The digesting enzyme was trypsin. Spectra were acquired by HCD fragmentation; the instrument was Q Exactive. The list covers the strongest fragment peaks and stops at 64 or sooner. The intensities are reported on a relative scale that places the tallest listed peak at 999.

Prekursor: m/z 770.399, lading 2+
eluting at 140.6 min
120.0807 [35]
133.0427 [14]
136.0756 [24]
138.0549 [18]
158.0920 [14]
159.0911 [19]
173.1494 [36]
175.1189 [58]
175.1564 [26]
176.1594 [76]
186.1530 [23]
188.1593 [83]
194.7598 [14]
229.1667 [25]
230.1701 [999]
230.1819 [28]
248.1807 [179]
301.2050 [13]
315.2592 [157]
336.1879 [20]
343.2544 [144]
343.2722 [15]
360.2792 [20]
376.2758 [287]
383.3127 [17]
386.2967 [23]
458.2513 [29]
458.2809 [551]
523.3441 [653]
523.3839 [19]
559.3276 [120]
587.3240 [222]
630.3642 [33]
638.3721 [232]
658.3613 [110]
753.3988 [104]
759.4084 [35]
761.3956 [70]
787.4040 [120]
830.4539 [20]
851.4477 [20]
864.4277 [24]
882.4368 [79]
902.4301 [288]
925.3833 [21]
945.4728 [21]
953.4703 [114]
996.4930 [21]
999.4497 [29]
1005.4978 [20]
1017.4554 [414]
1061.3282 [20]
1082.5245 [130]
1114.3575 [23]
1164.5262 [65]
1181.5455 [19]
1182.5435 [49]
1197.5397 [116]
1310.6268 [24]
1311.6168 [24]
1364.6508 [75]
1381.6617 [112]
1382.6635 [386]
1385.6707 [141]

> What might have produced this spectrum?
[TMT6plex]-LDEAEDDFK[TMT6plex] (prob. 99%)

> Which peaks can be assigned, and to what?
| m/z | ion |
|---|---|
| 120.0807 | imm F |
| 230.1701 | intact tag |
| 315.2592 | a1 |
| 343.2544 | b1 |
| 376.2758 | y1 |
| 458.2809 | b2 |
| 523.3441 | y2 |
| 559.3276 | a3 |
| 587.3240 | b3 |
| 630.3642 | a4 |
| 638.3721 | y3 |
| 658.3613 | b4 |
| 753.3988 | y4 |
| 759.4084 | a5 |
| 761.3956 | p-H2O++ |
| 787.4040 | b5 |
| 864.4277 | y5-H2O |
| 882.4368 | y5 |
| 902.4301 | b6 |
| 953.4703 | y6 |
| 999.4497 | b7-H2O |
| 1017.4554 | b7 |
| 1082.5245 | y7 |
| 1164.5262 | b8 |
| 1197.5397 | y8 |